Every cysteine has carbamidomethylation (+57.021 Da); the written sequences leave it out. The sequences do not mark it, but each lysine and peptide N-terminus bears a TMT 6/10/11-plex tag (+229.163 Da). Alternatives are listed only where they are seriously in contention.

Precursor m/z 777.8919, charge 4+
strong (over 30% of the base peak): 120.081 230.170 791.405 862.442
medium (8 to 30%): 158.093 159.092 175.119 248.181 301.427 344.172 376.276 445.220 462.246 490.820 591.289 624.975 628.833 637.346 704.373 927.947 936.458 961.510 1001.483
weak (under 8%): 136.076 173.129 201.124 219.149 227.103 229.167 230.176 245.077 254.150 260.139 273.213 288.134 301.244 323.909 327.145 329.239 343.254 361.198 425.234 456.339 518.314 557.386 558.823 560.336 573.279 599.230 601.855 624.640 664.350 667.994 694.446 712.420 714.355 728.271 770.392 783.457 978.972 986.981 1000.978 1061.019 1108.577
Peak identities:
120.081,imm(F)
158.093,y1-NH3
159.092,imm(W)
173.129,internal-SI-CO
175.119,y1
201.124,internal-SI
227.103,internal-PE
230.170,tag ion
245.077,internal-ED
260.139,internal-TW-CO
288.134,internal-TW
344.172,y2-NH3
361.198,y2
425.234,b9+++
445.220,y3-NH3
462.246,y3
560.336,b3
573.279,y4-H2O
591.289,y4
599.230,internal-PEGAED
624.640,b15+++
624.975,b15+++ 13C
628.833,b9-NH3++
637.346,b9++
704.373,y5
714.355,internal-PTFPRD
770.392,b12-NH3++
791.405,y6
862.442,y7
927.947,b15-NH3++
936.458,b15++
961.510,y8
1000.978,b16++
1001.483,b16++ 13C
1108.577,y9
Suggested sequence: SSRPTFPRDPEGAEDEFVASIETWR
How sure: 90%
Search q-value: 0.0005
Source protein: (Lyso)-N-acylphosphatidylethanolamine lipase (Abhd4, Q8VD66)
Protein positions: 108-132
Observed mass: 3107.538 Da

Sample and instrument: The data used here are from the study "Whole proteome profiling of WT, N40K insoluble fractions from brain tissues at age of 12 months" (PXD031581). The sample was prepared from Mus musculus. Recorded for this sample: run type: fraction series; material: hippocampus; time: 12 months of age; extract: RIPA-insoluble fraction (8 M urea, 2% SDS); tmt mix: wild type and N40K transgenic; fraction: 33. Enzymatic digestion was performed using trypsin. How were the spectra acquired? On Q Exactive HF, using HCD.